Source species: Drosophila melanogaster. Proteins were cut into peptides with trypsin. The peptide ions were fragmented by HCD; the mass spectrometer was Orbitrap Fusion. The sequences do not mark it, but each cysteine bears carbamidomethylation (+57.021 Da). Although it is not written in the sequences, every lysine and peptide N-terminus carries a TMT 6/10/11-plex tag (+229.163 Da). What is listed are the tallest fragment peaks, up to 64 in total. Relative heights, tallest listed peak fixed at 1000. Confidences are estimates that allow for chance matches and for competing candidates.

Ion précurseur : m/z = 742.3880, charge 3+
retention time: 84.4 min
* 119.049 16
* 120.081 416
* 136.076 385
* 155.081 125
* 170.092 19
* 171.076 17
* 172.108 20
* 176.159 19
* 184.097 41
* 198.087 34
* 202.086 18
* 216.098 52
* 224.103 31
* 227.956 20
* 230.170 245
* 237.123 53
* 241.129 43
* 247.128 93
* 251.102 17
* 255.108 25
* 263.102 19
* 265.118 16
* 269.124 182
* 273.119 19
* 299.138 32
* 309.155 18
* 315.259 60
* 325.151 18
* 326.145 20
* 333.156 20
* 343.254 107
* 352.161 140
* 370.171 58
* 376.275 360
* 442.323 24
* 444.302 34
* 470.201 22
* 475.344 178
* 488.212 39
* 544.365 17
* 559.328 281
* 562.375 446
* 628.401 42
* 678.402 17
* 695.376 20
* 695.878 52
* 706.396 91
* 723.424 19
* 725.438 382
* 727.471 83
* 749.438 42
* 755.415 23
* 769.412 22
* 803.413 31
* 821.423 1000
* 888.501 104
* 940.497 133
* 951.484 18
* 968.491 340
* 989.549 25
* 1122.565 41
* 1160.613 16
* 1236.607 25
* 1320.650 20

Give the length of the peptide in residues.
The peptide has 15 residues.

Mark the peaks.
821.42 → b5
562.38 → y3
120.08 → immonium F
136.08 → immonium Y
725.44 → y4
376.28 → y1
968.49 → b6
559.33 → b3
230.17 → tag ion
269.12 → int. PGN
475.34 → y2
940.50 → a6
155.08 → int. PG
343.25 → b1
888.50 → y5
706.40 → b4
315.26 → a1
370.17 → int. PGNT
237.12 → int. TY-CO
216.10 → int. NT
1122.57 → b8
444.30 → b2
198.09 → int. NT-H2O
803.41 → b5-H2O
1236.61 → b9
989.55 → y6
255.11 → int. GNT-H2O
263.10 → int. DF
273.12 → int. GNT
678.40 → a4
251.10 → int. YS
544.37 → y3-H2O
1160.61 → y8
265.12 → int. TY

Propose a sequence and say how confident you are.
LTDFDFPGNTYYSVK
Est. probability: 0.99
Lower-ranked matches: n/a

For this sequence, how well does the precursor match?
A theoretical m/z of 742.3892 puts the error at -1.6 ppm.

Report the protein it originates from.
RE15579p (tyn, Q8MS37), residues 43 to 57.

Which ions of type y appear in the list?
y1, y2, y3, y4, y5, y6 and y8.